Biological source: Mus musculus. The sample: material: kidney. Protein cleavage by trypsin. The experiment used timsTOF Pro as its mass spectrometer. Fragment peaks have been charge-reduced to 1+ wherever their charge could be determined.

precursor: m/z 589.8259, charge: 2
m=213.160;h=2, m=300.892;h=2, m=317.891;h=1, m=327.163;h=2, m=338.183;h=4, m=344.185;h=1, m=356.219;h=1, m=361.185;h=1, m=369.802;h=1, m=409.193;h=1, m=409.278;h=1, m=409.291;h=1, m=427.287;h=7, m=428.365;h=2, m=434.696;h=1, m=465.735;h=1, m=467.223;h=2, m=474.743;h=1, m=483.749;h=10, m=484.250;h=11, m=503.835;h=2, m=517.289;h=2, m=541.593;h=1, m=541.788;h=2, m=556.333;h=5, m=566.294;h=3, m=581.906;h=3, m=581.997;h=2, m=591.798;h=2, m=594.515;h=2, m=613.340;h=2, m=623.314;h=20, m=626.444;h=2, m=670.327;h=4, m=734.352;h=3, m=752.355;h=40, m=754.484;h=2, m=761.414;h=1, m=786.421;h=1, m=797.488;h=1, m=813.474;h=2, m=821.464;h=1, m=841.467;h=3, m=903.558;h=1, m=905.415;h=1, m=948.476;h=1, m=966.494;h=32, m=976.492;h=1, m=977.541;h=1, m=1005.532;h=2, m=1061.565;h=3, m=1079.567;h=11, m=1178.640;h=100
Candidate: VLK[+86.0368]EGVEYR (90%)
PTMs: hydroxyisobutyrylation on K3 | Precursor mass error: +2.5 ppm | Backbone bonds with an ion: 7 of 8 | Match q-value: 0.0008 | From protein: Rho GDP-dissociation inhibitor 1 (Arhgdia, Q99PT1) | Residues: 103-111 | Taxon: Mus musculus | Neutral mass: 1177.637 Da | Order taken from the database: Y8-R9
Interpreted peaks: y2 at 338.18, y3 at 467.22, y4 at 566.29, y5 at 623.31, y6 at 752.36, y7 at 966.49, y7^2 at 483.75, y8 at 1079.57, b2 at 213.16, b3 at 427.29, b4 at 556.33, b7 at 841.47, y6-H2O at 734.35, y7-H2O at 948.48, y7-H2O^2 at 474.74, y8-H2O at 1061.57, b3-H2O at 409.28, a7 at 813.47, parent at 1178.64, y7^2 isotope at 484.25